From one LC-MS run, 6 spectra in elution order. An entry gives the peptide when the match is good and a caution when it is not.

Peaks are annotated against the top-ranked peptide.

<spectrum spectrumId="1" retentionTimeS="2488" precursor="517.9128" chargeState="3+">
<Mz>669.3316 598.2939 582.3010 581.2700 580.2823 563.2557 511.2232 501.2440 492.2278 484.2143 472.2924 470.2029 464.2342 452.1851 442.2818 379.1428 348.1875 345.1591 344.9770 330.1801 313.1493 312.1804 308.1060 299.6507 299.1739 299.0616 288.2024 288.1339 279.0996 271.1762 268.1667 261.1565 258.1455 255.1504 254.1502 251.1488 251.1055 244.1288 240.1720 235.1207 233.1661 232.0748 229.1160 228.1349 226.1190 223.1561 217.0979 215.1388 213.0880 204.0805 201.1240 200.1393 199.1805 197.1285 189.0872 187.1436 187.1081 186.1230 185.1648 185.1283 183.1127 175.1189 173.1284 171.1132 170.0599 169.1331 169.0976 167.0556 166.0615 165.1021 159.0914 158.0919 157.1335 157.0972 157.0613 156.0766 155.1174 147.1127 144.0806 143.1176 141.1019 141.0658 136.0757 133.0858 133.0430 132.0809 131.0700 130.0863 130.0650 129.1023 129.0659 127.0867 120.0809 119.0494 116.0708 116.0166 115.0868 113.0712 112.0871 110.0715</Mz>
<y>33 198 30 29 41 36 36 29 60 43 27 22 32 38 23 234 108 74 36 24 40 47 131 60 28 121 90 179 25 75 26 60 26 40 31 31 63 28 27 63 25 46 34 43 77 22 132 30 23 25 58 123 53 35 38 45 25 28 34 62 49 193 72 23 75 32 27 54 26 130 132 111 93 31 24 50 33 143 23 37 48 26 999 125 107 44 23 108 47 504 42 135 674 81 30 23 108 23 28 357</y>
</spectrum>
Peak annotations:
147.11  y1 +K
261.16  y2 +N
348.19  y3 +S
501.24  y4 +H[+15.9949]
598.29  y5 +P
299.65  y5^2
669.33  y6 +A
308.11  b2 +FC[+57.0215]
379.14  b3 +A
492.23  b4 +L
129.10  y1-H2O
130.09  y1-NH3
244.13  y2-NH3
330.18  y3-H2O
484.21  y4-NH3
580.28  y5-H2O
581.27  y5-NH3
464.23  a4
141.10  int AP-CO
157.13  int AL-CO
169.10  int AP
185.13  int AL
201.12  int ID-CO
204.08  int C[+57.0215]A-CO
229.12  int ID
232.07  int C[+57.0215]A
279.10  int DY
345.16  int C[+57.0215]AL
452.19  int PH[+15.9949]SN
110.07  H immonium
120.08  F immonium
133.04  C(cam) immonium
136.08  Y immonium
Hits:
  FC[+57.0215]ALIDYAPH[+15.9949]SNK | fair
  FC[+57.0215]ALIDYAP[+15.9949]HSNK | speculative

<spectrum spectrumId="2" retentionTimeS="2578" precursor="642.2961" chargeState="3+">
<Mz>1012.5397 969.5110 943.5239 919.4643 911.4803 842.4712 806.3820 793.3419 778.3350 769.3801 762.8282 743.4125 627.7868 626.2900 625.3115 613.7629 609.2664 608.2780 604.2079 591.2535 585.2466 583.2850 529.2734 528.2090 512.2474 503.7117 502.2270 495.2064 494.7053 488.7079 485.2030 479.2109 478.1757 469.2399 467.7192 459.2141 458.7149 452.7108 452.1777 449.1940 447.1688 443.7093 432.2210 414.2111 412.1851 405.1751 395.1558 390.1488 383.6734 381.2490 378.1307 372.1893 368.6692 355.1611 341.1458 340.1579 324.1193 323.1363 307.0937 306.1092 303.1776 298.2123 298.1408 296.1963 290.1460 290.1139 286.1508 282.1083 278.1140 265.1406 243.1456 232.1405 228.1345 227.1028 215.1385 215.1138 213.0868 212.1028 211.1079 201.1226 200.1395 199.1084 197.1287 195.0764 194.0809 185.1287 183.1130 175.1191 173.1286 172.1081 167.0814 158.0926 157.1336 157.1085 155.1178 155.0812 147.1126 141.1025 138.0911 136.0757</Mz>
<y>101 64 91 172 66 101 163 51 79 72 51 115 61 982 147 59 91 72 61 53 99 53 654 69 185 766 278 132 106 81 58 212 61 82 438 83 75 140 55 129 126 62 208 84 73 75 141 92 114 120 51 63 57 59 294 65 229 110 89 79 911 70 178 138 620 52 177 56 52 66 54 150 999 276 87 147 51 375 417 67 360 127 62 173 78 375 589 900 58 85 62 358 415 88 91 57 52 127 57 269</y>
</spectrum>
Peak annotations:
175.12  y1 +R
232.14  y2 +G
303.18  y3 +A
432.22  y4 +E
529.27  y5 +P
265.14  y5^2
806.38  y7 +YN
919.46  y8 +I
585.25  y10^2 +PD[+37.9469]
228.13  b2 +LN
157.11  y1-H2O
158.09  y1-NH3
215.11  y2-NH3
286.15  y3-NH3
414.21  y4-H2O
512.25  y5-NH3
625.31  y6-H2O
626.29  y6-NH3
528.21  y9-NH3^2
211.11  b2-NH3
200.14  a2
155.08  int GP
199.11  int PE-CO
212.10  int NP
227.10  int PE
278.11  int YN
298.14  int PEA
323.14  int NPE-H2O
341.15  int NPE
355.16  int PEAG
412.19  int NPEA
136.08  Y immonium
Hits:
  LNIGPSSSPDIYNPEAGR with a calcium ion in place of two protons (+37.947 Da); the site is not settled | good

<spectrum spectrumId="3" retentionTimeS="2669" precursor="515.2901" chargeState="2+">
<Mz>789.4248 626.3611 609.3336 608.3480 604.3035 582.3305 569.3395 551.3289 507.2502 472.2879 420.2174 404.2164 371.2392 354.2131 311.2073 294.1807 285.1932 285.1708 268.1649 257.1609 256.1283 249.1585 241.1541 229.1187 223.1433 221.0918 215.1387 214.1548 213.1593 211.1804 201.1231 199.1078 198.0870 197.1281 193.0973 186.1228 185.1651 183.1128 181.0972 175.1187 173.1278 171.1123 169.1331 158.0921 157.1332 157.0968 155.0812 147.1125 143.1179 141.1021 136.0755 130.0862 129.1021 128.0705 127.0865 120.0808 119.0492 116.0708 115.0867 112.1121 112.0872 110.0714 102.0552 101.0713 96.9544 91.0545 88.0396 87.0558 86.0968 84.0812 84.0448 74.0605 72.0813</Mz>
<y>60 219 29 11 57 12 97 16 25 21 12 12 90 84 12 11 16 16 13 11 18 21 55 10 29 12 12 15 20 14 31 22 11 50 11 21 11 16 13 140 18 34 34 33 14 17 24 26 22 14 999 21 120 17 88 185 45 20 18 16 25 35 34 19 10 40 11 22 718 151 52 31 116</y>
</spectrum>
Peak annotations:
175.12  y1 +R
371.24  y3 +PV
472.29  y4 +T
569.34  y5 +P
285.17  y5^2
626.36  y6 +G
789.42  y7 +Y
128.07  b1 +[+27.9949]-V
241.15  b2 +L
404.22  b3 +Y
158.09  y1-NH3
257.16  y2-NH3
354.21  y3-NH3
551.33  y5-H2O
608.35  y6-H2O
609.33  y6-NH3
223.14  b2-H2O
213.16  a2
127.09  int GP-CO
155.08  int GP
169.13  int PV-CO
171.11  int PT-CO
181.10  int PT-H2O
193.10  int YG-CO
197.13  int PV
199.11  int PT
221.09  int YG
256.13  int GPT
72.08  V immonium
74.06  T immonium
86.10  L/I immonium
112.09  R-NH3 immonium
136.08  Y immonium
Hits:
  [+27.9949]-VLYGPTPVR | good

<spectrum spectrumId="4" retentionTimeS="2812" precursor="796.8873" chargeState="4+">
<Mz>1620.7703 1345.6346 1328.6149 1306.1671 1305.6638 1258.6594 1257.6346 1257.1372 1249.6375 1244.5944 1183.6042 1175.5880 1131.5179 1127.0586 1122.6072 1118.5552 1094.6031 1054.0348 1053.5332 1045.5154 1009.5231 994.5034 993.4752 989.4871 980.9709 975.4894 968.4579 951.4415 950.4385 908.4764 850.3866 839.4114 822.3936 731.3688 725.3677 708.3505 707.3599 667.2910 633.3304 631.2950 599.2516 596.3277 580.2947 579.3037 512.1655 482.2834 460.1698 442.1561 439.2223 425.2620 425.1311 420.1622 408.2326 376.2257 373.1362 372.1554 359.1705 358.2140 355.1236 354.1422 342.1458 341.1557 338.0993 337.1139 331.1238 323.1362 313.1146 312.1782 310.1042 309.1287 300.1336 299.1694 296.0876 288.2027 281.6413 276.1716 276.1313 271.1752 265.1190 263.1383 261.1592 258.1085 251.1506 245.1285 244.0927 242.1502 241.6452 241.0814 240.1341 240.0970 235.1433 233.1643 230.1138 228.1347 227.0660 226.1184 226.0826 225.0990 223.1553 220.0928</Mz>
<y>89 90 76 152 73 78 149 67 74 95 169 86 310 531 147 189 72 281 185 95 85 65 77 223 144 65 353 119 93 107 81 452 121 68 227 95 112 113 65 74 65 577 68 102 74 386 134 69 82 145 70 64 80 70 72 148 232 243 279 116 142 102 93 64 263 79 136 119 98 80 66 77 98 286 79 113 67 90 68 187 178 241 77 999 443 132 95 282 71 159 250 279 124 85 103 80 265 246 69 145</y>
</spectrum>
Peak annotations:
288.20  y2 +IR
425.26  y3 +H
482.28  y4 +G
241.65  y4^2
596.33  y5 +N
725.37  y6 +E
839.41  y7 +N
968.46  y8 +E
1131.52  y9 +Y
1244.59  y10 +L
1345.63  y11 +T
1620.77  y13 +FQ
989.49  y16^2 +SNR
1053.53  y17^2 +K
1127.06  y18^2 +F
1183.60  y19^2 +I
1257.14  y20^2 +F
1305.66  y21^2 +P
994.50  y24^3 +QEN
331.12  b3 +SDQ
460.17  b4 +E
271.18  y2-NH3
408.23  y3-NH3
579.30  y5-NH3
707.36  y6-H2O
708.35  y6-NH3
822.39  y7-NH3
950.44  y8-H2O
951.44  y8-NH3
1328.61  y11-NH3
980.97  y16-NH3^2
1118.56  y18-NH3^2
313.11  b3-H2O
442.16  b4-H2O
223.16  int HI-CO
230.11  int QT
233.16  int FI-CO
240.10  int QE-H2O
244.09  int DQ
245.13  int PF
251.15  int HI
258.11  int QE
261.16  int FI
276.17  int FK
309.13  int NGH
355.12  int DQE-H2O
358.21  int PFI
359.17  int NPF
373.14  int DQE
1054.03  y17^2 iso1
1257.63  y20^2 iso1
1306.17  y21^2 iso1
Hits:
  SDQENPFIFKSNRFQTLYENENGHIR with an M+1 precursor | firm

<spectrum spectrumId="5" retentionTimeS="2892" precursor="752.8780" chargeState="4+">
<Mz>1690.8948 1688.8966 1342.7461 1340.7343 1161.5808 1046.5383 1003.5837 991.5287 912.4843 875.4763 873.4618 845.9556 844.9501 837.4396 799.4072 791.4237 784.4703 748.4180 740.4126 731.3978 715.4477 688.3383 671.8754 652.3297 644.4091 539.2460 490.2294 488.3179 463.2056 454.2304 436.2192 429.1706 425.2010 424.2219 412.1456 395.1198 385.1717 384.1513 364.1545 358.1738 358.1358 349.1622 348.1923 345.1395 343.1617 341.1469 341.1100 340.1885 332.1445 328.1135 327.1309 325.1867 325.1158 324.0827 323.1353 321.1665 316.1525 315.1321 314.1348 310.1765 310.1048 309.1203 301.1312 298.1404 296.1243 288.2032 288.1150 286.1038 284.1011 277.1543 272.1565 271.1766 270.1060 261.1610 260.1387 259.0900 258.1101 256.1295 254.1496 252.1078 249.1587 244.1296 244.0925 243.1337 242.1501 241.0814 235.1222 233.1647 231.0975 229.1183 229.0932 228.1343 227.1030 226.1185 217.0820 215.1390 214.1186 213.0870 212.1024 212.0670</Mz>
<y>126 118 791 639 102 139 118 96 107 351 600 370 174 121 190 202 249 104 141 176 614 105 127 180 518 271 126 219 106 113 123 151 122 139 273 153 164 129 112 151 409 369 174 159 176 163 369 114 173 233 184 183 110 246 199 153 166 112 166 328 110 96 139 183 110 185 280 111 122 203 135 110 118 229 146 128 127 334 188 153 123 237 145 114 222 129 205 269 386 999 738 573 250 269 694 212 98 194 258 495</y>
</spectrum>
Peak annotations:
288.20  y2 +IR
488.32  y4 +SL
644.41  y6 +GV
715.45  y7 +A
875.48  y8 +C[+57.0215]
1003.58  y9 +K
1342.75  y12 +PEL
671.88  y12^2
740.41  y13^2 +H
1690.89  y15 +PN
845.96  y15^2
1046.54  y18^2 +TWN
1161.58  y20^2 +TE
229.12  b2 +VE
316.15  b3 +S
271.18  y2-NH3
731.40  y13-H2O^2
837.44  y15-NH3^2
298.14  b3-H2O
226.12  int GVS-H2O
228.13  int AGV
242.15  int AGL
244.13  int GVS
258.11  int EAG
314.13  int TET-H2O
332.14  int TET
340.19  int PEL
345.14  int SEAG
349.16  int PNH
463.21  int NPNH
688.34  int PNHPEL
Hits:
  VESEAGLTETWNPNHPELKC[+57.0215]AGVSLIR with an M+1 precursor | firm

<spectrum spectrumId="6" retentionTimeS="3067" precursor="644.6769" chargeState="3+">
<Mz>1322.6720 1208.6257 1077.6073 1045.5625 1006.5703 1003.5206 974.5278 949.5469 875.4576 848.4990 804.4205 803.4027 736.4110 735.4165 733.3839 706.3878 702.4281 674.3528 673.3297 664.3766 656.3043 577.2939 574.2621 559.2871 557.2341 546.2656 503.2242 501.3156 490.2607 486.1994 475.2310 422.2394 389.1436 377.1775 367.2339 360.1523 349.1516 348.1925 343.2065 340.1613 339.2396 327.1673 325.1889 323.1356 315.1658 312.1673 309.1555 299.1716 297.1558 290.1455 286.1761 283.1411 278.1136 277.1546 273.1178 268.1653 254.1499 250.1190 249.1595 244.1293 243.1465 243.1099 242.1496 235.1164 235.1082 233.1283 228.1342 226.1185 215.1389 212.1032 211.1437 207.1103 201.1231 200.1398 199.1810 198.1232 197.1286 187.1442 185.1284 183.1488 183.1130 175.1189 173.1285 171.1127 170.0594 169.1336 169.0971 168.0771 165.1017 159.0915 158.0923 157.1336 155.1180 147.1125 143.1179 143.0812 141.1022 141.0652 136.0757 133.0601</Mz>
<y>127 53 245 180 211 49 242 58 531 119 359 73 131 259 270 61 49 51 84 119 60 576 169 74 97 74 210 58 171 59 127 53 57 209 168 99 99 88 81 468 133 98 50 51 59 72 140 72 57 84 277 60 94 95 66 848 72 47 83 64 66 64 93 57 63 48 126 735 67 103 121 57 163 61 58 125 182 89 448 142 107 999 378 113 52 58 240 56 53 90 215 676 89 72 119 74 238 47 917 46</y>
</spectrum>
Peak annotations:
175.12  y1 +R
290.15  y2 +D
377.18  y3 +S
490.26  y4 +L
577.29  y5 +S
733.38  y6 +K[+27.9949]
804.42  y7 +A
875.46  y8 +A
974.53  y9 +V
1045.56  y10 +A
1208.63  y11 +Y
1322.67  y12 +N
185.13  b2 +AL
286.18  b3 +T
158.09  y1-NH3
273.12  y2-NH3
360.15  y3-NH3
559.29  y5-H2O
268.17  b3-H2O
367.23  b4-H2O
706.39  b7-H2O
157.13  a2
143.08  int AA
143.12  int AV-CO
169.13  int VP-CO
171.11  int AV
173.13  int TV-CO
183.11  int TV-H2O
187.14  int LT-CO
197.13  int VP
198.12  int PQ-CO
200.14  int AK[+27.9949]-CO
201.12  int TV
215.14  int LT
226.12  int PQ
228.13  int AK[+27.9949]
235.11  int YA
242.15  int AVA
243.11  int QN
244.13  int K[+27.9949]S
250.12  int NY-CO
278.11  int NY
297.16  int AK[+27.9949]S-H2O
299.17  int AAK[+27.9949]
315.17  int AK[+27.9949]S
325.19  int VPQ
340.16  int PQN
349.15  int NYA
503.22  int PQNY
574.26  int PQNYA
673.33  int PQNYAV
136.08  Y immonium
Hits:
  ALTVPQNYAVAAK[+27.9949]SLSDR | good

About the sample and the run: Protease used: trypsin. Tandem mass spectra were obtained by HCD.